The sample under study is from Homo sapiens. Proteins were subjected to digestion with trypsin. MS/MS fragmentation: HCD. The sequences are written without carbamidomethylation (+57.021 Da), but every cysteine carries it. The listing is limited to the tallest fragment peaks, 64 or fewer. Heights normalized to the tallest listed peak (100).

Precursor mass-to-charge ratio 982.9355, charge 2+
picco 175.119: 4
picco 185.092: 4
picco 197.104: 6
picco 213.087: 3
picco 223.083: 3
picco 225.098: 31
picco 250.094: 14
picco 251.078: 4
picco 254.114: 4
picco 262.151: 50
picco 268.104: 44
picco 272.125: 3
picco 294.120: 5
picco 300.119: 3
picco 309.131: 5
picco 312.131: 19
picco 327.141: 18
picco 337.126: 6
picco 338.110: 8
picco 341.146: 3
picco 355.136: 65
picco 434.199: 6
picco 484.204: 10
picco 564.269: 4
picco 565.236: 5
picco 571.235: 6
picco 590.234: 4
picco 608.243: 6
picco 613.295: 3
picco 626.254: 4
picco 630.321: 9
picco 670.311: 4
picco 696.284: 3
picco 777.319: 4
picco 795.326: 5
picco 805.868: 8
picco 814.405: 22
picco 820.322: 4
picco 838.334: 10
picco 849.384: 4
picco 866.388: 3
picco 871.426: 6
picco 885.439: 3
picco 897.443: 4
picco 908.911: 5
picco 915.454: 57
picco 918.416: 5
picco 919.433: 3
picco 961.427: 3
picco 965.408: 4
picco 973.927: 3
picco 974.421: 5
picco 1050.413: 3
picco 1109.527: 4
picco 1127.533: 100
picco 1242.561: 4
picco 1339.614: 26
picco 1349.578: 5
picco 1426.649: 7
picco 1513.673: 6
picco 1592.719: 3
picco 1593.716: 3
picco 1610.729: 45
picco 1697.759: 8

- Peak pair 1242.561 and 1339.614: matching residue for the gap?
  That is a gap of 97.053, so it matches proline (P) (residue mass 97.053).

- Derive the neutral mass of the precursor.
  M = (m/z − 1.00728) × 2 = 1963.856 Da.

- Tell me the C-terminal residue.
  The residue is arginine (R).

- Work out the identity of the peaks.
  175.119 = y1, 185.092 = internal SP, 197.104 = internal HS-28, 213.087 = internal PD, 225.098 = internal HS, 250.094 = b2-18, 254.114 = internal SPS-18, 262.151 = y2, 268.104 = b2, 272.125 = internal SPS, 300.119 = internal SPD, 327.141 = a3, 337.126 = b3-18, 355.136 = b3, 434.199 = y4, 484.204 = internal PSSPD, 564.269 = y11^2, 608.243 = b6-18, 613.295 = y6-17, 626.254 = b6, 630.321 = y6, 670.311 = y13^2, 805.868 = y16^2, 814.405 = y8, 820.322 = b8-18, 838.334 = b8, 849.384 = y17^2, 897.443 = y9-18, 908.911 = y18-18^2, 915.454 = y9, 973.927 = prec-18^2, 974.421 = prec-17^2, 1050.413 = b10, 1109.527 = y11-18, 1127.533 = y11, 1242.561 = y12, 1339.614 = y13, 1426.649 = y14, 1513.673 = y15, 1592.719 = y16-18, 1593.716 = y16-17, 1610.729 = y16, 1697.759 = y17

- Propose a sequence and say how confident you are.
  1. (carb)-SHSPSSPDPDTPSPVGDSR: 99%

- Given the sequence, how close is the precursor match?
  The m/z calculates to 982.9327, so the error is +2.9 ppm.

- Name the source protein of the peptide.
  Stromal interaction molecule 1 (STIM1, Q13586), residues 616 to 634.

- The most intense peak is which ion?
  The peak at m/z 1127.533 comes from y11, that is, the last 11 residues (PDTPSPVGDSR), charge 1+.